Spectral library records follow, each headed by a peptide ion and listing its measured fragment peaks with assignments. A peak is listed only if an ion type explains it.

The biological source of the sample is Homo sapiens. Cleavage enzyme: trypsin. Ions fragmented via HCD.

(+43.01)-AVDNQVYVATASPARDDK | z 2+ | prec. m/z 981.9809
171.113 8 int. VA
214.119 22 b2
230.077 10 int. DN
243.109 19 int. NQ
329.145 31 b3
342.178 11 int. NQV
358.135 27 int. DNQ
443.189 18 b4
457.203 24 int. VDNQ
554.220 21 b5-17
571.247 61 b5
653.291 23 b6-17
670.315 36 b6
701.359 21 y6
788.392 25 y7
817.907 8 y15^2
859.430 22 y8
960.474 49 y9
1031.511 80 y10
1130.578 45 y11
1293.642 100 y12
1392.715 35 y13
1520.786 7 y14
Estimated confidence: 99%

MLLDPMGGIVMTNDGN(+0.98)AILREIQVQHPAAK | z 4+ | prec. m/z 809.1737
104.054 36 M immonium
110.072 20 H immonium
129.103 13 y1-18
130.087 10 y1-17
143.119 48 int. GI-28
147.114 15 y1
171.114 20 int. GI
201.107 14 int. PM-28
217.138 100 a2
229.101 9 int. PM
244.094 9 int. GN(+0.98)A
245.133 68 b2
342.204 10 int. LLD
343.143 10 int. PMGG
358.216 10 b3
386.242 52 y4
456.231 23 int. PMGGI
473.246 21 b4
555.300 11 int. PMGGIV
695.409 11 y12^2
751.948 11 y13^2
752.451 17 y13^2 M+1
787.470 40 y14^2
815.384 26 b8
844.983 10 y15^2
845.483 15 y15^2 M+1
873.489 41 y16^2
928.469 28 b9
931.006 20 y17^2
931.512 28 y17^2 M+1
988.028 19 y18^2
988.531 33 y18^2 M+1
1027.540 17 b10
1030.044 12 y19-17^2
1038.553 25 y19^2
1039.053 39 y19^2 M+1
1095.566 11 y20-17^2
1104.072 23 y20^2
1104.577 35 y20^2 M+1
1153.601 13 y21^2
1154.107 24 y21^2 M+1
Estimated confidence: 98%

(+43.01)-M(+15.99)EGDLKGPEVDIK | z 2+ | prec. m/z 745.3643
129.102 63 y1-18
130.086 29 y1-17
147.113 78 y1
191.049 52 b1
242.186 19 y2-18
256.093 12 b2-64
260.197 100 y2
284.124 13 int. GPE
286.139 16 int. GDL
302.099 7 int. EGD
375.224 22 y3
412.220 8 int. KGPE
428.143 9 b4-64
441.198 10 int. PEVD
474.292 16 y4
492.141 12 b4
700.388 14 y6
736.852 10 precursor-17^2
739.398 20 y7-18
757.409 78 y7
885.505 26 y8
998.584 11 y9
1170.639 11 y11
1230.533 11 b11
Estimated confidence: 99%

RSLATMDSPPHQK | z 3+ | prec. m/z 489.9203
104.054 42 M immonium
110.072 44 H immonium
112.088 11 R-17 immonium
129.103 100 y1-18
130.087 26 y1-17
147.113 50 y1
255.146 18 y4^2
257.161 13 y2-18
258.145 25 y2-17
275.171 18 y2
357.225 13 b3
412.230 14 y3
428.261 34 b4
501.314 10 a5
509.284 38 y4
511.300 28 b5-18
529.311 56 b5
606.337 43 y5
660.355 11 b6
693.370 18 y6
775.377 38 b7
808.398 16 y7
844.405 11 b8-18
862.412 12 b8
Estimated confidence: 99%